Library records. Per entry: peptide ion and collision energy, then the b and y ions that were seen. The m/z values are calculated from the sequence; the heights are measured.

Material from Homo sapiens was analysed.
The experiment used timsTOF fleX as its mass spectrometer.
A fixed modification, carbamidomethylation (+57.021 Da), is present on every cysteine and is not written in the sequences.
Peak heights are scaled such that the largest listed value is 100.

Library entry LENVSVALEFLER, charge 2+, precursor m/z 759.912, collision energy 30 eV
304.162   35 [y_2]
357.177   35 [b_3]
417.246   37 [y_3]
456.245   38 [b_4]
543.277   42 [b_5]
564.314   26 [y_4]
642.346   23 [b_6]
693.357   63 [y_5]
713.383   24 [b_7]
806.441   16 [y_6]
826.467   33 [b_8]
877.478   100 [y_7]
955.509   24 [b_9]
976.546   55 [y_8]
1063.578   35 [y_9]
1102.578   14 [b_10]
1162.647   16 [y_10]
1276.690   6 [y_11]
1344.705   37 [b_12]

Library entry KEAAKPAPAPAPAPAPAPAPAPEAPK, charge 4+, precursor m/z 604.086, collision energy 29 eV
329.182   14 [b_3]
348.706   25 [b_7²⁺]
355.198   6 [y_7²⁺]
390.716   20 [y_8²⁺]
400.219   18 [b_4]
432.751   22 [b_9²⁺]
439.243   39 [y_9²⁺]
444.245   13 [y_4]
516.795   20 [b_11²⁺]
523.287   10 [y_11²⁺]
528.314   12 [b_5]
541.298   45 [y_5]
565.322   27 [b_12²⁺]
600.840   100 [b_13²⁺]
612.335   17 [y_6]
649.367   19 [b_14²⁺]
684.885   62 [b_15²⁺]
691.377   12 [y_15²⁺]
696.404   16 [b_7]
709.388   54 [y_7]
768.930   28 [b_17²⁺]
780.425   14 [y_8]
852.975   10 [b_19²⁺]
864.494   12 [b_9]
877.478   42 [y_9]
948.515   18 [y_10]
961.547   12 [b_10]
1032.584   18 [b_11]
1045.568   7 [y_11]
1129.636   8 [b_12]
1200.674   16 [b_13]
1368.763   16 [b_15]

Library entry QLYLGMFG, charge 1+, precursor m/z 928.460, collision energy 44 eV
405.213   25 [b_3]
518.297   51 [b_4]
524.254   43 [y_5]
575.319   48 [b_5]
687.317   49 [y_6]
706.359   100 [b_6]
800.401   21 [y_7]
853.428   30 [b_7]

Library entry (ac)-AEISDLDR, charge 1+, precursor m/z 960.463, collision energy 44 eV
356.182   100 [b_3]
403.230   51 [y_3]
605.289   97 [y_5]
671.325   58 [b_6]
718.373   35 [y_6]

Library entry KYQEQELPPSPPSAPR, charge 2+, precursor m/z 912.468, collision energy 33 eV
624.346   59 [y_6]
677.325   87 [b_5]
808.431   92 [y_8]
905.484   49 [y_9]
919.452   100 [b_7]
1018.568   83 [y_10]
1275.669   89 [y_12]

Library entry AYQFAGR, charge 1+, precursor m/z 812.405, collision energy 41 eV
363.166   50 [b_3]
450.246   33 [y_4]
510.235   100 [b_4]
578.305   73 [y_5]
581.272   24 [b_5]
638.293   31 [b_6]